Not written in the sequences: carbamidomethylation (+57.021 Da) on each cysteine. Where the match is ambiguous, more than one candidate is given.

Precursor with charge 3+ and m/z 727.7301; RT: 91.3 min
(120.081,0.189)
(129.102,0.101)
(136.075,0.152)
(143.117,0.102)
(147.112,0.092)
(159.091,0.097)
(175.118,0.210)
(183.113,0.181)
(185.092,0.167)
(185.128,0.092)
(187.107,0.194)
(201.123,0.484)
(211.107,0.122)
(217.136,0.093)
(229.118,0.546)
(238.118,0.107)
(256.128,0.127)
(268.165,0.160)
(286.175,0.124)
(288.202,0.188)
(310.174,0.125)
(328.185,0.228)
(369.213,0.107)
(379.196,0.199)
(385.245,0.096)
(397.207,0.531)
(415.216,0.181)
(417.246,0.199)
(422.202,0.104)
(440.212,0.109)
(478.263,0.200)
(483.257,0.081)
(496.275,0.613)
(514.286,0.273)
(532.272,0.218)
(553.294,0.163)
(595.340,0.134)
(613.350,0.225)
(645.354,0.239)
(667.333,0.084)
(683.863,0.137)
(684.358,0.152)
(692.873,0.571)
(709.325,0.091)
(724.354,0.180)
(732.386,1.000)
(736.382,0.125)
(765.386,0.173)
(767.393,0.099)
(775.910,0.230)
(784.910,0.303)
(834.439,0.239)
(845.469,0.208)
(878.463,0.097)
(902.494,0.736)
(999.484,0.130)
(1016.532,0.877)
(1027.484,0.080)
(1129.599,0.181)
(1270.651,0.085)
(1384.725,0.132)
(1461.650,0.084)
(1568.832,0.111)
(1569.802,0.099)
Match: EVVSVVPSPSALNGLSLDEIR
Certainty: 0.99
Modified residues: none
Calculated monoisotopic mass: 2180.1689 Da
Explained intensity: 81%
Bonds covered: 17 of 20
Neutral mass: 2180.168 Da
Order taken from the database: E1-V2, P9-A11
Marked peaks:
- 175.118: y1
- 185.092: int. PS
- 185.128: int. AL
- 187.107: int. VS
- 201.123: a2
- 211.107: b2-H2O
- 229.118: b2
- 238.118: int. PSA-H2O
- 256.128: int. PSA
- 268.165: int. VVS-H2O
- 286.175: int. VVS
- 288.202: y2
- 310.174: b3-H2O
- 328.185: b3
- 369.213: int. PSAL
- 385.245: int. VVSV
- 397.207: b4-H2O
- 415.216: b4
- 417.246: y3
- 440.212: int. PSPSA
- 483.257: int. PSALN
- 496.275: b5-H2O
- 514.286: b5
- 532.272: y4
- 553.294: int. PSPSAL
- 595.340: b6-H2O
- 613.350: b6
- 645.354: y5
- 683.863: y13-H2O^2
- 684.358: y13-NH3^2
- 692.873: y13^2
- 732.386: y6
- 736.382: y14^2
- 775.910: y15-H2O^2
- 784.910: y15^2
- 834.439: y16^2
- 845.469: y7
- 902.494: y8
- 1016.532: y9
- 1129.599: y10
- 1270.651: y12-NH3
- 1384.725: y13
- 1568.832: y15

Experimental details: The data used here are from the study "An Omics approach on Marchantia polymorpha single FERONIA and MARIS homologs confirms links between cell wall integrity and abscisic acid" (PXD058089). Derived from Marchantia polymorpha. The sample: run type: fraction series; material: thallus with rhizoids; pooled conditions: Tak-1, Tak-2, Mpfer-1, Mpmri-1; extract: strong cation exchange fractionation; fraction: SCX fraction 6. Enzyme: trypsin. Peptides were fragmented with HCD and the spectra were recorded on Q Exactive Plus.